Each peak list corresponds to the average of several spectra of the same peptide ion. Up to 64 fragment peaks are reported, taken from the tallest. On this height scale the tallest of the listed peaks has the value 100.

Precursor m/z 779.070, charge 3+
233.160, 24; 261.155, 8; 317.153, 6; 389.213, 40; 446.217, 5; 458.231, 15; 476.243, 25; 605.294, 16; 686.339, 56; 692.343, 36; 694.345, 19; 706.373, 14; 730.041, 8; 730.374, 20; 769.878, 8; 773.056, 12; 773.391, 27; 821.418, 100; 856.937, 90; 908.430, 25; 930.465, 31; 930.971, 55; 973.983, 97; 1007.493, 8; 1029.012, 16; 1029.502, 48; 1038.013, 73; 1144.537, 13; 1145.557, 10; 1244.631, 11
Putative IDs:
* FIQSFAPTSIVHVSDFIDSPK (99%)
Mods: none
Elemental formula: C109H163N25O32
Monoisotopic mass: 2334.1896 Da
Explained intensity: 78%
What each peak is: 233.160: a2; 261.155: b2; 389.213: b3; 446.217: y4; 458.231: b4-H2O; 476.243: b4; 605.294: b5-H2O; 692.343: y19^3+; 694.345: b6; 706.373: y6; 730.041: y20^3+; 773.056: parent-H2O^3+; 773.391: parent-NH3^3+; 856.937: y16^2+; 908.430: y8; 930.465: y17^2+; 930.971: y17^2+ M+1; 973.983: y18^2+; 1007.493: y9; 1029.012: y19-H2O^2+; 1029.502: y19-NH3^2+; 1038.013: y19^2+; 1144.537: y10; 1145.557: y10 M+1

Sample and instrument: Species of origin: Zea mays. Ions fragmented via CID.